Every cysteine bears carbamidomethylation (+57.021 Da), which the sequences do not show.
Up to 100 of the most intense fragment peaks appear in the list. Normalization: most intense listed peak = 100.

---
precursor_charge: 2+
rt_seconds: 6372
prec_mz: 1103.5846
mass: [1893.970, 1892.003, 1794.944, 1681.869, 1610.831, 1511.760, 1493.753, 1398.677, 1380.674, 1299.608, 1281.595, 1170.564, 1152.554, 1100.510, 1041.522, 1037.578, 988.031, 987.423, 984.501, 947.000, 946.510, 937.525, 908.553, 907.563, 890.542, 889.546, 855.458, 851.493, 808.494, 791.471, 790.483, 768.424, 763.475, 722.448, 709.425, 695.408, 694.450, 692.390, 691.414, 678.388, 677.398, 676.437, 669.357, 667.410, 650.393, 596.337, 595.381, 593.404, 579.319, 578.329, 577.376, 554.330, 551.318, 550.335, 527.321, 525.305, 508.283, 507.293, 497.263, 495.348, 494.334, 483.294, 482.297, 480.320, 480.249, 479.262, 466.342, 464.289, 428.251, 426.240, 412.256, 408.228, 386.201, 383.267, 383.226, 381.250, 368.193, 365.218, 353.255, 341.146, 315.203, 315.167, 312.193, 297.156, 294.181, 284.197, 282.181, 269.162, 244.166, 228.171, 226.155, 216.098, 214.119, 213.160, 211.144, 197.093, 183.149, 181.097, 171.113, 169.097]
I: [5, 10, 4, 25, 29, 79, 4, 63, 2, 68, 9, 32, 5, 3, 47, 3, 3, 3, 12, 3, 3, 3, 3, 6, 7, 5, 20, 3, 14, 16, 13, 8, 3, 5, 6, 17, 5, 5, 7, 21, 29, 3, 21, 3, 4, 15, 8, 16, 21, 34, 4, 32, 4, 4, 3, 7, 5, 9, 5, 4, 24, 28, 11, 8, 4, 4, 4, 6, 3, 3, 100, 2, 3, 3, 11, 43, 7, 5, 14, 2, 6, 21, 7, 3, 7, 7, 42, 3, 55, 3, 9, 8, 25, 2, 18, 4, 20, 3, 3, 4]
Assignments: 244.17 (y2 +PK), 315.20 (y3 +A), 412.26 (y4 +P), 483.29 (y5 +A), 554.33 (y6 +A), 669.36 (y7 +D), 768.42 (y8 +V), 855.46 (y9 +S), 984.50 (y10 +E), 1041.52 (y11 +G), 1170.56 (y12 +E), 1299.61 (y13 +E), 1398.68 (y14 +V), 1511.76 (y15 +L), 1610.83 (y16 +V), 1681.87 (y17 +A), 1892.00 (y19 +PI), 946.51 (y19^2), 214.12 (b2 +VN), 315.17 (b3 +T), 525.31 (b5 +PI), 596.34 (b6 +A), 695.41 (b7 +V), 808.49 (b8 +L), 907.56 (b9 +V), 226.16 (y2-H2O), 1152.55 (y12-H2O), 1281.60 (y13-H2O), 1380.67 (y14-H2O), 1493.75 (y15-H2O), 988.03 (y20-H2O^2), 197.09 (b2-NH3), 297.16 (b3-H2O), 507.29 (b5-H2O), 578.33 (b6-H2O), 579.32 (b6-NH3), 677.40 (b7-H2O), 678.39 (b7-NH3), 790.48 (b8-H2O), 791.47 (b8-NH3), 889.55 (b9-H2O), 890.54 (b9-NH3), 667.41 (a7), 169.10 (int. AP), 171.11 (int. AV), 183.15 (int. PI-CO), 211.14 (int. PI), 213.16 (int. VL), 216.10 (int. NT), 282.18 (int. PIA), 284.20 (int. IAV), 294.18 (int. TPI-H2O), 312.19 (int. TPI), 381.25 (int. PIAV), 383.27 (int. AVLV), 494.33 (int. PIAVL), 593.40 (int. PIAVLV)
Call: VNTPIAVLVEEGESVDAAPAPK (prob. 0.99)
Mods: none
Chemical formula: C97H160N24O34
Calculated mass: 2205.1529 Da
Precursor error: +0.8 ppm
Bonds covered: 18 of 21
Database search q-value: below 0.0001
Source protein: Pyruvate dehydrogenase E1 component subunit beta (Pden_3891, A1B8W3)
Protein positions: 70-91
Taxon: Paracoccus denitrificans
Measured neutral mass: 2205.155 Da

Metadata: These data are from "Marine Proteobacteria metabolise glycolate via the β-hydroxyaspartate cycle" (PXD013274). Origin (species): Paracoccus denitrificans PD1222. Recorded for this sample: strain: PD1222; material: cells; time: mid-exponential phase; extract: SDS lysate, tryptic peptides (SP3). Enzyme: trypsin. Instrument used: Q Exactive.